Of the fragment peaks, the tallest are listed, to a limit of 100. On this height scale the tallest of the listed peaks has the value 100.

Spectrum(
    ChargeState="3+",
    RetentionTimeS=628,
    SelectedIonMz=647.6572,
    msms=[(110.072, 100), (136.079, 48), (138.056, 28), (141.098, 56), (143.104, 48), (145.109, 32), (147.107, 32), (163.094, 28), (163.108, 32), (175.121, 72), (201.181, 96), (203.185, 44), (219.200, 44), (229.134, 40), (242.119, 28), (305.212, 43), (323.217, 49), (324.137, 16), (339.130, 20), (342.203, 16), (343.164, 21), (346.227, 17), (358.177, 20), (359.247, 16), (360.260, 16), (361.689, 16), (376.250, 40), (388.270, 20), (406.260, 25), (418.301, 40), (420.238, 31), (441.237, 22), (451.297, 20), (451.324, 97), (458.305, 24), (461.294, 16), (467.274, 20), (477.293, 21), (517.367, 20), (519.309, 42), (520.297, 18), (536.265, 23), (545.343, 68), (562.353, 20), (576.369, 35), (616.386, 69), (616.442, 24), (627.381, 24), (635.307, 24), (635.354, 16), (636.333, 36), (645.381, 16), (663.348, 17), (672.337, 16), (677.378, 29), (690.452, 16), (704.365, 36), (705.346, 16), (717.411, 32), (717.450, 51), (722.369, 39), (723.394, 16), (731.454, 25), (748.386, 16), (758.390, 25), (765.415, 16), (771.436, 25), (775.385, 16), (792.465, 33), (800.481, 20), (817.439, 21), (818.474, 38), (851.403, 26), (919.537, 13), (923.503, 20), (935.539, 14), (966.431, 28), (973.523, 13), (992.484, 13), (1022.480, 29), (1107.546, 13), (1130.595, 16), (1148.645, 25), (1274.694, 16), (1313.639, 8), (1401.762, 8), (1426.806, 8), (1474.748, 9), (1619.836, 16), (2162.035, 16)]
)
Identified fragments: 175.121 -> y1 | 229.134 -> y2-NH3 | 359.247 -> y3 | 406.260 -> b1 | 458.305 -> y4 | 520.297 -> b2 | 545.343 -> y5 | 616.386 -> y6 | 704.365 -> b4-H2O | 705.346 -> b4-NH3 | 722.369 -> b4 | 775.385 -> b5-H2O | 800.481 -> y8-H2O | 818.474 -> y8 | 919.537 -> y9 | 1022.480 -> b8 | 1130.595 -> y12-H2O
Shortlist:
#1 (itraq8)-TNDSAGDGTTTASVLAR - 99%
Mods: an iTRAQ 8-plex tag on the N-terminus
Formula: C71[13C]7H133N24[15N]O32
Calculated monoisotopic mass: 1939.9754 Da
Matched intensity: 22%
Measured neutral mass: 1939.950 Da
Order not fixed by the main ion series: D3-S4, A5-G8, L15-A16

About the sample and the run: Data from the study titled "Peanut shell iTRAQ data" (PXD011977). Sample species: Arachis hypogaea. The sample: run type: fraction series; material: shell; extract: high-pH reversed-phase peptide fraction; itraq channels: mixed treatment conditions. Proteolytic enzyme: trypsin. The measurements were made on TripleTOF 5600.